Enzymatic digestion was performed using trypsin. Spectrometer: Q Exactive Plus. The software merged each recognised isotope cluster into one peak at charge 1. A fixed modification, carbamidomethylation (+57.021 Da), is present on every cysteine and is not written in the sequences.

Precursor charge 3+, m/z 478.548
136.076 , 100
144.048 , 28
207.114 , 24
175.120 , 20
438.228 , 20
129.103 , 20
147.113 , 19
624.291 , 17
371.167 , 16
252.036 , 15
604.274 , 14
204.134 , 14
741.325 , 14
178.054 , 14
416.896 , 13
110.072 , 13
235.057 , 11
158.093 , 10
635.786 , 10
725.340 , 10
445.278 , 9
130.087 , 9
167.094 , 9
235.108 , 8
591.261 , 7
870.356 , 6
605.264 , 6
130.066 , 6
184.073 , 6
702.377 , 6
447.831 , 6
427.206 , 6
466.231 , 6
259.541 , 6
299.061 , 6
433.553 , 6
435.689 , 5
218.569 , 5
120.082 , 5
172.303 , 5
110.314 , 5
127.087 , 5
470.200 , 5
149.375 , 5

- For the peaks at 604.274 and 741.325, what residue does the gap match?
  It works out to 137.051, which fits histidine (H) (residue mass 137.059).

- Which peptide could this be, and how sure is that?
  YAETVEHGDDAAR, 99%

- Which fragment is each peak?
  110.072 -> imm(H), 136.076 -> imm(Y), 158.093 -> y1-NH3, 175.120 -> y1, 207.114 -> a2, 235.108 -> b2, 371.167 -> y7^2, 435.689 -> y8^2, 591.261 -> y11-H2O^2, 604.274 -> y6, 635.786 -> y12^2, 741.325 -> y7